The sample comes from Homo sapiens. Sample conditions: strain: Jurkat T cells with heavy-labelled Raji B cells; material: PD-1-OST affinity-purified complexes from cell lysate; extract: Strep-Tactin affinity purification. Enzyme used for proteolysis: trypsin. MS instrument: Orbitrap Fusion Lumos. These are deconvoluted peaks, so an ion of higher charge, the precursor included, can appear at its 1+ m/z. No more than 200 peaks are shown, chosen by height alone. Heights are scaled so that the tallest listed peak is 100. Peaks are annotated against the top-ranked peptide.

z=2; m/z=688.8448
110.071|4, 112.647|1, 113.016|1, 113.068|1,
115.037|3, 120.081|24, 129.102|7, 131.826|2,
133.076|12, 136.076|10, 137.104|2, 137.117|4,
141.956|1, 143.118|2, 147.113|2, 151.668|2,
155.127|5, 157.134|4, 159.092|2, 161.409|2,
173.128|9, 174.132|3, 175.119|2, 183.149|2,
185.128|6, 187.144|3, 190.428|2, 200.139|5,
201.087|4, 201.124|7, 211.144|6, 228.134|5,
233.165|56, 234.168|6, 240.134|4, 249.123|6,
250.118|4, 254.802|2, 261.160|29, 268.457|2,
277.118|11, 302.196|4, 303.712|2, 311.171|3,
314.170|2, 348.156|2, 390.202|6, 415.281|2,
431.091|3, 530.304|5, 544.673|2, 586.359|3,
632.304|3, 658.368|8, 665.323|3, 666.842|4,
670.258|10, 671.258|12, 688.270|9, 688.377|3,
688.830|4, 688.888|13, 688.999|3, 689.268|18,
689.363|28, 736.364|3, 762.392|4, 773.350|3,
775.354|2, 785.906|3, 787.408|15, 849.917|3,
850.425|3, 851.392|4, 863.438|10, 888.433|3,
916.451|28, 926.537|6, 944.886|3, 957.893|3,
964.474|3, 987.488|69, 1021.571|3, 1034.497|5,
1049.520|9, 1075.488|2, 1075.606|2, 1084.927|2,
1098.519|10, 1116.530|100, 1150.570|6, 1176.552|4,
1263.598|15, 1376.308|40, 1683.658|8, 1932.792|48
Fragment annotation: 1116.53 y9, 987.49 y8, 233.17 a2, 261.16 b2, 916.45 y7, 120.08 F immonium, 1263.60 y10, 787.41 y6, 277.12 internal FE, 1098.52 y9-H2O, 658.37 y5, 390.20 b3, 249.12 internal FE-CO, 234.17 a2 iso1, 155.13 y1, 530.30 y4, 302.20 y2, 201.09 internal EA, 137.12 y1-H2O, 632.30 y10^2, 1075.49 b9, 348.16 internal FEA, 415.28 y3
Peptide call: LFEAEEQDLFK[Label:13C(6)15N(2)]
Probability: 0.99
Also possible: none found
Modified residues: a heavy SILAC label on K11
Formula: C57[13C]6H93N11[15N]2O21
Error: -0.0 ppm
Explained intensity: 50%
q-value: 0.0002